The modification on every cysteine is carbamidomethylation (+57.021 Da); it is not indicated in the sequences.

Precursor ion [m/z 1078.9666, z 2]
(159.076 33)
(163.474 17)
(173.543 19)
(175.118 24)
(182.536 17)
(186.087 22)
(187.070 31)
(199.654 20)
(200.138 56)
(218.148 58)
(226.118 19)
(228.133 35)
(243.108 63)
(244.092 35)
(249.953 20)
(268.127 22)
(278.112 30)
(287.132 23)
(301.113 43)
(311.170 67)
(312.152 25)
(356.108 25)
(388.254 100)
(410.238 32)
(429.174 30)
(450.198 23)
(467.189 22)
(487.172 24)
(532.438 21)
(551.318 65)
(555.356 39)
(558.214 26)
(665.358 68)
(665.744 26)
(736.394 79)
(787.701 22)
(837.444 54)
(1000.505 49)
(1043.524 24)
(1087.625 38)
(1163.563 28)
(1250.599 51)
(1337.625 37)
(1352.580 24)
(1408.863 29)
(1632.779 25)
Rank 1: DAGGQEDFSSYYTANYGIAK - 0.99
Mods: none
Molecular formula: C95H133N23O35
Error: -6.9 ppm
Intensity explained: 61%
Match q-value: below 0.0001
Protein: CheR glutamate methyltransferase-like protein (Fjoh_3352, A5FEK2)
Protein positions: 161-180
Protein's organism: Flavobacterium johnsoniae
Neutral mass: 2155.919 Da
Order not shown by the fragments: D1-A2, D7-F8, G17-I18, A19-K20
Labelled peaks: 218.15 = y2; 388.25 = y4; 551.32 = y5; 665.36 = y6; 736.39 = y7; 837.44 = y8; 1000.51 = y9; 1163.56 = y10; 1250.60 = y11; 1337.63 = y12; 187.07 = b2; 244.09 = b3; 301.11 = b4; 429.17 = b5; 558.21 = b6; 200.14 = y2-H2O; 159.08 = a2; 186.09 = GQ internal; 243.11 = GGQ internal; 278.11 = NY internal; 287.13 = TAN internal; 450.20 = YTAN internal

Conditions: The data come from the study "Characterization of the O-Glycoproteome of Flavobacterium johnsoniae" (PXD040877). The sample material stems from Flavobacterium johnsoniae UW101. Experimental condition: strain: UW101; material: soluble fraction; extract: SDS-PAGE gel bands, trypsin digest. Digestion protease: trypsin. Data were collected on Orbitrap Fusion Lumos.